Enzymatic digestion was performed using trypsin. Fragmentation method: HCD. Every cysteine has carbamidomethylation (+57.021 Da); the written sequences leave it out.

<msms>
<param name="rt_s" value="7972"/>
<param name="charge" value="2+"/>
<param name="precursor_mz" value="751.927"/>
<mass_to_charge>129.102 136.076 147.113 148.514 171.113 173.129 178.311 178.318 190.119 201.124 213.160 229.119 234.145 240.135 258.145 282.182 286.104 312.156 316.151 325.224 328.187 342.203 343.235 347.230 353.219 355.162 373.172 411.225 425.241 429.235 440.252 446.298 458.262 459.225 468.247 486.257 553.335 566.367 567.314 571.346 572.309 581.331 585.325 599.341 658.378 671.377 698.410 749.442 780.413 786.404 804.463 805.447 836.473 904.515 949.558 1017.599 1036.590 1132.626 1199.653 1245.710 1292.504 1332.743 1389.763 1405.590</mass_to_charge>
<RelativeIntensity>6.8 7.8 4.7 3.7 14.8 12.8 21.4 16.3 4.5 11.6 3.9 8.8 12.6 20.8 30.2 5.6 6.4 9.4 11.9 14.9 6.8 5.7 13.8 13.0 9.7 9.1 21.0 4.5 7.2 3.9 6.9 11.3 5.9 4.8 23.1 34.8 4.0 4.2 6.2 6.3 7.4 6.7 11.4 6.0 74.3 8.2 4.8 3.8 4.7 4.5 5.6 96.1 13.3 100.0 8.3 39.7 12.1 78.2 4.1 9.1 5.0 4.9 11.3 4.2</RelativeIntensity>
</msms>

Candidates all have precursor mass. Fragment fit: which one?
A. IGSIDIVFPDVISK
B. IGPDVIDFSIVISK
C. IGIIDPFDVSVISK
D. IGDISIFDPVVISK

A = IGSIDIVFPDVISK.

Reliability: firm
Assignments: y1-H2O (129.102), y1 (147.113), b2 (171.113), internal SI-CO (173.129), internal SI (201.124), internal IV (213.160), internal ID (229.119), y2 (234.145), b3-H2O (240.135), b3 (258.145), internal PDV (312.156), internal SID (316.151), internal DIV (328.187), internal IDI (342.203), y3 (347.230), b4-H2O (353.219), internal GSID (373.172), internal PDVI (425.241), internal SIDI (429.235), y4 (446.298), a5 (458.262), internal VFPD (459.225), b5-H2O (468.247), b5 (486.257), a6 (571.346), b6-H2O (581.331), b6 (599.341), y6 (658.378), b7 (698.410), y7 (805.447), y8 (904.515), y9 (1017.599), y10 (1132.626), y11 (1245.710), y12 (1332.743), y13 (1389.763)